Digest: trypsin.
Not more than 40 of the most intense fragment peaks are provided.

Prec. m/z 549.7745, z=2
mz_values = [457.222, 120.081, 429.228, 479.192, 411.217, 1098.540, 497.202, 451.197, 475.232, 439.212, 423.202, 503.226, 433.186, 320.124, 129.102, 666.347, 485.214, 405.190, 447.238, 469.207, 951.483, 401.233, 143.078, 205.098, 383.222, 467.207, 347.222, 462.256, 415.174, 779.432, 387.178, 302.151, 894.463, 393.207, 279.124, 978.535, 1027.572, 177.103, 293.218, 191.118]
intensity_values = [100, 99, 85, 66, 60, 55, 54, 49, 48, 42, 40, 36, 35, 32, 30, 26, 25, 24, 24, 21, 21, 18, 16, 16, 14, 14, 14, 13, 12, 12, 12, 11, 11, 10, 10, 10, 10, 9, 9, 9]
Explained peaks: 462.256 y4 | 666.347 y6 +GF | 779.432 y7 +L | 894.463 y8 +D | 951.483 y9 +G | 205.098 b2 +FG | 320.124 b3 +D | 129.102 y1-H2O | 177.103 a2 | 120.081 immonium F
Leading candidate: FGDLGFN[Deamidated]SLK
Estimated probability: 90%
Modifications: deamidation on N7; Formula: C51H75N11O16; Monoisotopic mass: 1097.5393 Da; Error: -4.4 ppm; Backbone bonds with an ion: 5 of 9; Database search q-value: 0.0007; Neutral mass: 1097.534 Da; Stretches of unproven order: G5-F6, N7-K10